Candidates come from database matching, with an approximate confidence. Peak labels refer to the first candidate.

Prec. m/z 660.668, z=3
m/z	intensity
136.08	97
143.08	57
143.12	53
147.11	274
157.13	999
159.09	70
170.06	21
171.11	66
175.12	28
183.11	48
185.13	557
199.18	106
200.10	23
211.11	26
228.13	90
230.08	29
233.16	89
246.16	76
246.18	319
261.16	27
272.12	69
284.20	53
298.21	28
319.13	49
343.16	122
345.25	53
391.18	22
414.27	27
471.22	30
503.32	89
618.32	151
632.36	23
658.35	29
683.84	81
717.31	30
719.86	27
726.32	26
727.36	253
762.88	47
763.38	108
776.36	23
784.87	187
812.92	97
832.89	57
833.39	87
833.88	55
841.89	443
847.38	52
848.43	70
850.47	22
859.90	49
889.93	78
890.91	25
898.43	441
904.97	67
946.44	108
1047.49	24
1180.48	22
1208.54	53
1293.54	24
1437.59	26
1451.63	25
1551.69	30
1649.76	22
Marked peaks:
147.11,y1
246.18,y2
345.25,y3
503.32,y5
632.36,y6
850.47,y8
618.32,y12^2+
683.84,y13^2+
727.36,y14^2+
784.87,y15^2+
841.89,y16^2+
898.43,y17^2+
185.13,b2
298.21,b3
776.36,y15-NH3^2+
832.89,y16-H2O^2+
889.93,y17-NH3^2+
157.13,a2
228.13,int LN
230.08,int ND
343.16,int LND
833.39,y16-H2O^2+ 13C
Assignment: ALLNDSMGGRDFAEGTVVK - firm, 99%
Theoretical neutral mass: 1978.9782 Da; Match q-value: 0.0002; Species: Caulobacter vibrioides; Precursor neutral mass: 1978.982 Da

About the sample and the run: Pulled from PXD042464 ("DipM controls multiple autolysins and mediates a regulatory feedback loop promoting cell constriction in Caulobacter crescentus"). The sample was taken from Caulobacter vibrioides. The sample: strain: NA1000 derivative; material: cells; extract: anti-FLAG co-immunoprecipitation after formaldehyde crosslinking. Enzymatic digestion was performed using trypsin. Fragment spectra were generated by HCD and measured on Q Exactive Plus.